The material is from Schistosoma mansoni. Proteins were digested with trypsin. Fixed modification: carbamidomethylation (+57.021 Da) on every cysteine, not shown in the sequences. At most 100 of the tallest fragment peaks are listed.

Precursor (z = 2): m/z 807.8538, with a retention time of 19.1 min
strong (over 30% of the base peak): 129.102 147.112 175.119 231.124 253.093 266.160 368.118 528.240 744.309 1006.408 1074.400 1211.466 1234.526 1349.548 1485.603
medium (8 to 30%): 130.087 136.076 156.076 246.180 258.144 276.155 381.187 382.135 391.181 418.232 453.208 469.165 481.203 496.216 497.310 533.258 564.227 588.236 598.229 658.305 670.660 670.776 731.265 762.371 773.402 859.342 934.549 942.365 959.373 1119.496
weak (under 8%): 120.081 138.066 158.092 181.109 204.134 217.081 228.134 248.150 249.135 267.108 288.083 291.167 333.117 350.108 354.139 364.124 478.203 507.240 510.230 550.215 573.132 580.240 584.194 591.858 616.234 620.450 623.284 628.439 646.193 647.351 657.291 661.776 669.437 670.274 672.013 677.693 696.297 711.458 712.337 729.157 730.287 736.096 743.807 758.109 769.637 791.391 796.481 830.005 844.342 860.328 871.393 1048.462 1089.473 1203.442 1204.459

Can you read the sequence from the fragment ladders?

Precursor (2+) at m/z 807.8538: neutral mass 1613.693 Da.

In the y series, reading runs from the C-terminus and begins at water plus a proton (19.018):
y1 147.112: +128.094 = K
y2 276.155: +129.043 = E
y3 391.181: +115.026 = D
y4 528.240: +137.059 = H
y6 744.309: +216.069 = a mass that would fit D + T, or E + S
y7 859.342: +115.033 = D
y8 1006.408: +147.066 = F
y9 1119.496: +113.088 = L/I
y10 1234.526: +115.030 = D
y11 1349.548: +115.022 = D
Between the last y ion and the whole peptide (MH+): 265.15 = a mass that would fit H + K

b series (read from the N-terminus; start 1.007, a proton):
b2 266.160: +265.153 = a mass that would fit H + K
b3 381.187: +115.027 = D
b4 496.216: +115.029 = D
b(n) 871.393: +375.177 = a gap that this step does not resolve

Result: (265.153 Da)DDLFD(216.069 Da)HDEK, incomplete where a mass is shown. Leu and Ile weigh the same, so both are written L.

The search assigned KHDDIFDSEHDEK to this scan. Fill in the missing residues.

KH weighs 265.154, for the gap of 265.153.
SE weighs 216.075, for the gap of 216.069.
Total: 1613.696 Da calculated, 1613.693 Da from the precursor.

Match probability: 0.99
Peak assignments: 147.112 [y1 +K], 276.155 [y2 +E], 391.181 [y3 +D], 528.240 [y4 +H], 744.309 [y6 +SE], 859.342 [y7 +D], 1006.408 [y8 +F], 1119.496 [y9 +I], 1234.526 [y10 +D], 1349.548 [y11 +D], 743.807 [y12++ +H], 266.160 [b2 +KH], 381.187 [b3 +D], 496.216 [b4 +D], 871.393 [b7 +IFD], 670.274 [b11++], 129.102 [y1-H2O], 130.087 [y1-NH3], 258.144 [y2-H2O], 510.230 [y4-H2O], 248.150 [b2-H2O], 249.135 [b2-NH3], 478.203 [b4-H2O], 354.139 [internal-SEH], 364.124 [internal-EHD-H2O], 368.118 [internal-HDD], 382.135 [internal-EHD], 469.165 [internal-DSEH], 481.203 [internal-HDDI], 120.081 [imm(F)]